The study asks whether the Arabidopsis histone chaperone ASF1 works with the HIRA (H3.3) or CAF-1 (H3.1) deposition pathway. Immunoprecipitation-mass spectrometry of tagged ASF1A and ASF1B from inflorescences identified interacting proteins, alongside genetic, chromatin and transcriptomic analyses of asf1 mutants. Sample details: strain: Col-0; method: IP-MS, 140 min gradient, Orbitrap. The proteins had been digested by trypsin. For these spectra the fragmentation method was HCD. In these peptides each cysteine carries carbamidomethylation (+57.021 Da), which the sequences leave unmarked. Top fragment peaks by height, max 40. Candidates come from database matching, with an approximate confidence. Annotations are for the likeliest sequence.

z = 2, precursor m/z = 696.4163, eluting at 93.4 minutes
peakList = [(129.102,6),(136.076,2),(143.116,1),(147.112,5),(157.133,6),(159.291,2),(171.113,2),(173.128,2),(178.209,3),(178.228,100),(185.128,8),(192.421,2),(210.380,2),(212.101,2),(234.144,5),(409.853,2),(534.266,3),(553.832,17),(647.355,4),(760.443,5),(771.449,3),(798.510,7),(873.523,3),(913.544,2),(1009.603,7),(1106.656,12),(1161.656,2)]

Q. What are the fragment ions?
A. 553.832 = y10 2+ | 1106.656 = y10 | 185.128 = b2 | 798.510 = y7 | 1009.603 = y9 | 157.133 = a2 | 129.102 = y1-H2O | 147.112 = y1 | 234.144 = y2 | 534.266 = internal PPNPQ

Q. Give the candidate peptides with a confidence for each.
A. ALTPPNPQILLSK
Probability correct: 99%
Lower-ranked matches: -

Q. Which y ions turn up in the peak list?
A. y1, y2, y7, y9 and y10.

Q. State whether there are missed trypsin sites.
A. Zero.

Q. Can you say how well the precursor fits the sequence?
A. Calculated m/z: 696.4165; error: -0.3 ppm.